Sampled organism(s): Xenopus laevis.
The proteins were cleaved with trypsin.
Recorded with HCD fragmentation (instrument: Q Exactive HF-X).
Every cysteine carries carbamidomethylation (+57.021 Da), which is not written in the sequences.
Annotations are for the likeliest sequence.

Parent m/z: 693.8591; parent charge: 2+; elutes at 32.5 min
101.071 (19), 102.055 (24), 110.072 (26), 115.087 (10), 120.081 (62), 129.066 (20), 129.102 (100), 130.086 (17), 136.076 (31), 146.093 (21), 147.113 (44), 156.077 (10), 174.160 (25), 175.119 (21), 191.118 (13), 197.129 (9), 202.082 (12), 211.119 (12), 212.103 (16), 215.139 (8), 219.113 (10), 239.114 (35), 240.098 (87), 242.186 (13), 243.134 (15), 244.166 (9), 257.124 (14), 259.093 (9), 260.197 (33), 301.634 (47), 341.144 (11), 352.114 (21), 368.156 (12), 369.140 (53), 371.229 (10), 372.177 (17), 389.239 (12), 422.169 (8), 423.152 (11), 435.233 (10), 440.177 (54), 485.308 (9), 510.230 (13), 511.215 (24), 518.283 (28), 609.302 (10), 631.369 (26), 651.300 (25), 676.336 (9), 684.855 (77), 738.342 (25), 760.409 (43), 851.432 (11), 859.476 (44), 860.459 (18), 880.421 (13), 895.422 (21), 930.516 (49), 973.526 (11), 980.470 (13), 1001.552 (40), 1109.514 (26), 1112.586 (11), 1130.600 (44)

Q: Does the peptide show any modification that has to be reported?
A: No, none.

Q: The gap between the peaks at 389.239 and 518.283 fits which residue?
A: For a gap of 129.044, the match is glutamate (E), with residue mass 129.043.

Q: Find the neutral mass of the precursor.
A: That works out to 1385.704 Da: (m/z − 1.00728) × 2.

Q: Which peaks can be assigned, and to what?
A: 101.07 is a1, 102.06 is imm. E, 129.10 is y1-18, 130.09 is y1-17, 147.11 is y1, 215.14 is int. EL-28, 239.11 is b2-18, 240.10 is b2-17, 242.19 is y2-18, 243.13 is int. EL, 257.12 is b2, 259.09 is int. EE, 260.20 is y2, 368.16 is b3-18, 369.14 is b3-17, 371.23 is y3-18, 372.18 is int. ELE, 389.24 is y3, 440.18 is b4-17, 510.23 is b5-18, 511.22 is b5-17, 518.28 is y4, 609.30 is b6-18, 631.37 is y5, 684.86 is prec-18^2+, 738.34 is b7-18, 760.41 is y6, 851.43 is b8-18, 859.48 is y7, 930.52 is y8, 980.47 is b9-18, 1001.55 is y9, 1109.51 is b10-18, 1112.59 is y10-18, 1130.60 is y10

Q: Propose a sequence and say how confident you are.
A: QQEAAVELEELK, probability 0.99

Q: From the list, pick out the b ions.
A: b2.

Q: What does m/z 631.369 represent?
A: The peak at m/z 631.369 belongs to y5, i.e. the last 5 residues (LEELK), charge 1+.

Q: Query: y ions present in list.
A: y1, y2, y3, y4, y5, y6, y7, y8, y9 and y10.

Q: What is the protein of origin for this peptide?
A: Non-muscle caldesmon isoform X1 (LOC100653508, A0A8J1MGD3), residues 600 to 611; it is shared, with other genes numbering 4.